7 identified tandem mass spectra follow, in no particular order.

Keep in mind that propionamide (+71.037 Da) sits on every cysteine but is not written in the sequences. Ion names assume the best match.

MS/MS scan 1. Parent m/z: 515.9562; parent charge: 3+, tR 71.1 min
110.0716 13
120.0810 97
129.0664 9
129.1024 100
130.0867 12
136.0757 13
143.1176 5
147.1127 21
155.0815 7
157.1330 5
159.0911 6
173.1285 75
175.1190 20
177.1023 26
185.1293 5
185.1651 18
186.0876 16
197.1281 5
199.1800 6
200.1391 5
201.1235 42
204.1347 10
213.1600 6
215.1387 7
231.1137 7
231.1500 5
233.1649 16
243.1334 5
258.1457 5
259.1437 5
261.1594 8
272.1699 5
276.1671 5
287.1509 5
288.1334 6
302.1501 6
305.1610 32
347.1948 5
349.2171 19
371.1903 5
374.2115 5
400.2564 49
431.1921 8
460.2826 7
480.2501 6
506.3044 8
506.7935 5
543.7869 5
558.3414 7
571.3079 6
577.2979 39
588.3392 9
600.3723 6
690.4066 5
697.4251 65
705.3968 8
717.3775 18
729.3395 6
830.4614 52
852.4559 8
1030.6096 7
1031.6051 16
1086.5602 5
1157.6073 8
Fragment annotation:
y1-H2O: 129.1024
imm. F: 120.0810
y5: 577.2979
y1: 147.1127
y1-NH3: 130.0867
PGFE internal: 431.1921
y7: 852.4559
y10: 1157.6073
y6: 705.3968
PGF internal: 302.1501
y4: 480.2501
y2-H2O: 258.1457
y9++: 543.7869
b2: 276.1671
y9: 1086.5602
b2-NH3: 259.1437
Match: KFIASFFKPGFEK
ID confidence: near certain
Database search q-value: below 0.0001
Species: Homo sapiens
Order not shown by the fragments: K1-F2, S5-F6, G10-E12

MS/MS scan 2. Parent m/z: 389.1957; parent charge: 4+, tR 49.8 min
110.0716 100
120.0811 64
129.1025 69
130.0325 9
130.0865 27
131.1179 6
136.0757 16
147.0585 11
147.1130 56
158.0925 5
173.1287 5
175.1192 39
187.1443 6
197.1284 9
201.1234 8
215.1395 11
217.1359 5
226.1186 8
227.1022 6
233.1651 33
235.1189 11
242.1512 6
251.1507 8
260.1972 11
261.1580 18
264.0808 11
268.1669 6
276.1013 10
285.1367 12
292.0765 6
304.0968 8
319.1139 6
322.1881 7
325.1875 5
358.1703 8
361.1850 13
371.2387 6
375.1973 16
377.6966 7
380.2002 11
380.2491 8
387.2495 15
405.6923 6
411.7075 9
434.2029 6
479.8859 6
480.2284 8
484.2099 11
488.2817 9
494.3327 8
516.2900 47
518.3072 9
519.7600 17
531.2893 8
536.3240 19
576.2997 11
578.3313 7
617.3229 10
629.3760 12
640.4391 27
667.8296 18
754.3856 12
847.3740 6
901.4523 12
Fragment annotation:
imm. H: 110.0716
y1-H2O: 129.1025
imm. F: 120.0811
y1: 147.1130
y1-NH3: 130.0865
y2: 261.1580
y8++: 519.7600
y3: 375.1973
y7: 901.4523
y6: 754.3856
y9++: 576.2997
y5: 617.3229
y4: 488.2817
y3-NH3: 358.1703
y6++: 377.6966
Match: VCEIHFHEINNK
ID confidence: near certain
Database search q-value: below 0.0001
Order not shown by the fragments: V1-E3

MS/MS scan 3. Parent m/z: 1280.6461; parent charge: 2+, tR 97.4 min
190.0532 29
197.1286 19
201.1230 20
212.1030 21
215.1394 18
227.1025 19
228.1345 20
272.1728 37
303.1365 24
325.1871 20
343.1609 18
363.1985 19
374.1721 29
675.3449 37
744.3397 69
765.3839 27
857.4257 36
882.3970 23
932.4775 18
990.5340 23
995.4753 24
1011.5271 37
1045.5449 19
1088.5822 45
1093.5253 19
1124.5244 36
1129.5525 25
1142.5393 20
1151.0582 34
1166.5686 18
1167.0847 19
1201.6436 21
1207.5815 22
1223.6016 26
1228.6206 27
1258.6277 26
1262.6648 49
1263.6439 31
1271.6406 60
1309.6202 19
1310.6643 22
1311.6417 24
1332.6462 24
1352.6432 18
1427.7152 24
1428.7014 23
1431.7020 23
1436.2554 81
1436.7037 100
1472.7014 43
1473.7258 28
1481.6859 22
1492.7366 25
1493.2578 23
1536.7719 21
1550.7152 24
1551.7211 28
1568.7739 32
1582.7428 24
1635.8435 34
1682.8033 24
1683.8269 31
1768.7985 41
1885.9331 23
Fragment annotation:
parent-H2O++: 1271.6406
y9: 1088.5822
b12: 1472.7014
y5: 675.3449
b19++: 1151.0582
y13: 1568.7739
y13-NH3: 1551.7211
b6: 765.3839
b10: 1228.6206
b9: 1129.5525
y14: 1682.8033
y11: 1332.6462
b16: 1885.9331
y12: 1431.7020
b20++: 1207.5815
a2: 201.1230
b19-NH3++: 1142.5393
b18++: 1093.5253
y19++: 1166.5686
Match: LDIFEFLNHVEDGLKDHYDIK
ID confidence: near certain
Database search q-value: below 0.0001
Species: Homo sapiens
Order not shown by the fragments: L1-D2, I3-F6, E11-D12, G13-D16, H17-Y18

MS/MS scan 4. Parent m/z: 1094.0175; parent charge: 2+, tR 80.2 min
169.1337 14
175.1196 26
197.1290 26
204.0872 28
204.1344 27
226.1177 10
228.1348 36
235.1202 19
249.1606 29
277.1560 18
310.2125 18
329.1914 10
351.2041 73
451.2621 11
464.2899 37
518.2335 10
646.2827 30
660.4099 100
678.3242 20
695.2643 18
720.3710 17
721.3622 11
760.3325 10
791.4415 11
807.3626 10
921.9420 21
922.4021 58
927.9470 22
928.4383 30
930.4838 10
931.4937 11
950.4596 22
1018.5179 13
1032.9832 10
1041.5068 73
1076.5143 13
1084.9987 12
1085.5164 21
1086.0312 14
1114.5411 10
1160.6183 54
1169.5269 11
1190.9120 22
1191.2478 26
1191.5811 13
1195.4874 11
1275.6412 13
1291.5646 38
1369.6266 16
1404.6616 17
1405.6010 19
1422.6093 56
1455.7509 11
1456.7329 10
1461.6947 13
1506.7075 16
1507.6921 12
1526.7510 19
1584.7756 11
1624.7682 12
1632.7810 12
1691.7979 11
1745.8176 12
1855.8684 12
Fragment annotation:
y1: 175.1196
y17++: 950.4596
y16++: 921.9420
parent-NH3++: 1085.5164
y12: 1506.7075
y11: 1369.6266
b10: 1018.5179
parent-H2O++: 1084.9987
y15: 1745.8176
y9: 1169.5269
y6-NH3: 807.3626
Match: CLGPPAAHSLSEEMELEFR
ID confidence: very likely
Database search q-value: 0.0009
Species: Homo sapiens
Order not shown by the fragments: C1-L2, P5-A7, S9-L10, S11-F18

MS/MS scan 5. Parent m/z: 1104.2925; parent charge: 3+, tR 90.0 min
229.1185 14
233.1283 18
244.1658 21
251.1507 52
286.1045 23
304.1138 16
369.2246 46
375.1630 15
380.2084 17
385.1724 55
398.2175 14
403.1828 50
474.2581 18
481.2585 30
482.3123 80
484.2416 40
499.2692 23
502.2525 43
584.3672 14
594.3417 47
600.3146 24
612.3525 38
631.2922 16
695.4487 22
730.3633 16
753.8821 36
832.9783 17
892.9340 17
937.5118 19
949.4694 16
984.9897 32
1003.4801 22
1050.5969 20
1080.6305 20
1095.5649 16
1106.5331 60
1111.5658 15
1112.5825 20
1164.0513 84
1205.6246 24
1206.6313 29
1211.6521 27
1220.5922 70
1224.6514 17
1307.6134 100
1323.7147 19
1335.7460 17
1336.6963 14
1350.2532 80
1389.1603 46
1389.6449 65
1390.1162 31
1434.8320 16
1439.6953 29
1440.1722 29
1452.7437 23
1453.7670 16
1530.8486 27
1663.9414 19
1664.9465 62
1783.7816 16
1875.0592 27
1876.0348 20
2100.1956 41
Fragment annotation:
y25++: 1350.2532
b2: 251.1507
b5-H2O: 594.3417
y19: 2100.1956
b5: 612.3525
b4-H2O: 481.2585
b11: 1211.6521
y28++: 1530.8486
y17: 1875.0592
PGQAFV internal: 600.3146
b4: 499.2692
y6: 695.4487
y2: 244.1658
y9: 1080.6305
b10: 1112.5825
y19++: 1050.5969
b9-H2O++: 474.2581
b3-H2O: 380.2084
b10-NH3: 1095.5649
y13: 1434.8320
b3: 398.2175
Match: HIFTIPGQAFVPKPEVDVGVVHFTPLIQPK
ID confidence: very likely
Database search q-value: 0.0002
Species: Homo sapiens
Order not shown by the fragments: H1-I2, P6-F10, P12-K13, P14-D17, V18-V21, H22-T24, P25-Q28, P29-K30

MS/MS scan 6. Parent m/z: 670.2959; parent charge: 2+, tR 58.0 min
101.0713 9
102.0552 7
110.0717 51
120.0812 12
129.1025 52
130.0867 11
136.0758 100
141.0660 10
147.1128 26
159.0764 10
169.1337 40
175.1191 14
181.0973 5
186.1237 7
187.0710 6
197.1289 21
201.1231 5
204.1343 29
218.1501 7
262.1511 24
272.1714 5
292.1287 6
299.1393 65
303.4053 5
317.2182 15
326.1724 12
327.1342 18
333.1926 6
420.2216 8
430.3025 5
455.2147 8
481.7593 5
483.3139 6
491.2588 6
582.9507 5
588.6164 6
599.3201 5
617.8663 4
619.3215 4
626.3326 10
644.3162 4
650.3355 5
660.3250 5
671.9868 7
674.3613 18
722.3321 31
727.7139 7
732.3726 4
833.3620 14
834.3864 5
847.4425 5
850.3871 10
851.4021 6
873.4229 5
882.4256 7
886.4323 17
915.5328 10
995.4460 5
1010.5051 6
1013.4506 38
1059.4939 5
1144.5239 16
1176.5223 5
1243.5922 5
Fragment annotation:
imm. Y: 136.0758
a2: 299.1393
y1-H2O: 129.1025
y8: 1013.4506
y6: 722.3321
y1: 147.1128
b2: 327.1342
y7-NH3: 833.3620
y1-NH3: 130.0867
y7: 850.3871
imm. Q: 101.0713
y3: 420.2216
y2: 333.1926
y4: 491.2588
y8-H2O: 995.4460
y9: 1176.5223
Match: YYYQGCASWK
ID confidence: near certain
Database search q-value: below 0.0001
Species: Homo sapiens
Order not shown by the fragments: G5-C6

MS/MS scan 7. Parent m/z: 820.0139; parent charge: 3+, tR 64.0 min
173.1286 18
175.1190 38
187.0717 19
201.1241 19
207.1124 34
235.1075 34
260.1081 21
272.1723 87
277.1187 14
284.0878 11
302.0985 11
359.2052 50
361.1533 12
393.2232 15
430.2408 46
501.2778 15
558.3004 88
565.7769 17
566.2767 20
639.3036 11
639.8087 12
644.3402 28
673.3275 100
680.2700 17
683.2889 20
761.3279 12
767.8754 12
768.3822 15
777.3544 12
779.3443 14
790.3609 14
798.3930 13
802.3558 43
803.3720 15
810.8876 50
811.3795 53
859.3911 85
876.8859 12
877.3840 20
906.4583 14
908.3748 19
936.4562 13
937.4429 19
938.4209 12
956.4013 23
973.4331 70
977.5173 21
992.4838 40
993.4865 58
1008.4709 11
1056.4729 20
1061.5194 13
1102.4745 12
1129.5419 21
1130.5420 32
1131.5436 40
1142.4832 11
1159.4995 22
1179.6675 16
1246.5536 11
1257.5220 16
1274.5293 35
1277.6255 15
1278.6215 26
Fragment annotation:
y7: 673.3275
y6: 558.3004
y2: 272.1723
y9: 859.3911
y10: 973.4331
y3: 359.2052
y4: 430.2408
y1: 175.1190
y13: 1274.5293
b2: 235.1075
a2: 207.1124
y10-NH3: 956.4013
y12: 1159.4995
MQ internal: 260.1081
b8: 908.3748
GE internal: 187.0717
b6: 680.2700
y5: 501.2778
b7: 779.3443
EF internal: 277.1187
y11: 1102.4745
b7-H2O: 761.3279
EDG-H2O internal: 284.0878
EDG internal: 302.0985
Match: AYMQGEVEFEDGENGEDGAASPR
ID confidence: near certain
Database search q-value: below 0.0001
Species: Homo sapiens
Order not shown by the fragments: A1-Y2, M3-E6, F9-E10, G15-E16

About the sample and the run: The biological source of the sample is Homo sapiens. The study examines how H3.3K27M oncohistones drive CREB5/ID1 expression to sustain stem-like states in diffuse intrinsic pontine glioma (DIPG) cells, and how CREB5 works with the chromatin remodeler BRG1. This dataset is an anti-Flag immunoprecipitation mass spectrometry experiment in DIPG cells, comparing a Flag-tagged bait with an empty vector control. The proteins had been digested by trypsin. Instrument: Q Exactive HF (fragmentation by HCD).